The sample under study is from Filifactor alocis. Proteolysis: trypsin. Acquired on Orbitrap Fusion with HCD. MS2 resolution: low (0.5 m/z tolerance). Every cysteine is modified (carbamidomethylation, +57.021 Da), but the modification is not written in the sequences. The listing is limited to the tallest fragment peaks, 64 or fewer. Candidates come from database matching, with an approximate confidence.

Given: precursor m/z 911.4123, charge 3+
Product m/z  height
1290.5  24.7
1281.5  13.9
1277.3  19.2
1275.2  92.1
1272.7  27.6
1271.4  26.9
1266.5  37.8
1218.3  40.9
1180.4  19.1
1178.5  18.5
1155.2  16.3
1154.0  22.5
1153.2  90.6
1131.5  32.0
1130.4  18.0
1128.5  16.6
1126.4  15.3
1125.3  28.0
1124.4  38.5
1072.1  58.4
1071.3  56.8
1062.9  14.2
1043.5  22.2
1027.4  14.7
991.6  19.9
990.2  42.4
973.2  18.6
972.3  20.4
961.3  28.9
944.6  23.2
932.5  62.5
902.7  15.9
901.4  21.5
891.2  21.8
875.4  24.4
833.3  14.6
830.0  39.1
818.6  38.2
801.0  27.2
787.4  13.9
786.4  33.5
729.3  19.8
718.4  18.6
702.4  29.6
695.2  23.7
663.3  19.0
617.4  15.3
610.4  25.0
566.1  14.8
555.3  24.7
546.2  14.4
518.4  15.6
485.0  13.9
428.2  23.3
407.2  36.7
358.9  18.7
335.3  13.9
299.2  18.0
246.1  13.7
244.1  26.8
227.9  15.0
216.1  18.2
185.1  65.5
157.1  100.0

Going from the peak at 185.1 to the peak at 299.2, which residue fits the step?
The observed gap, 114.1, agrees with the residue mass of asparagine (N), 114.0.

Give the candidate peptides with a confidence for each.
ALNEYYDDLHQVFYQDYGYTSK
Assignment confidence: 0.99

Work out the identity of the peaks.
157.1 = a2+; 185.1 = b2+; 216.1 = y2-H2O+; 299.2 = b3+; 428.2 = b4+; 546.2 = y13+++; 555.3 = y5+; 718.4 = y6+; 818.6 = y13++; 833.3 = y7+; 875.4 = y14++; 932.5 = y15++; 961.3 = y8+; 990.2 = y16++; 1071.3 = y17++; 1124.4 = y9+; 1125.3 = y9+ 13C; 1153.2 = y18++; 1271.4 = y10+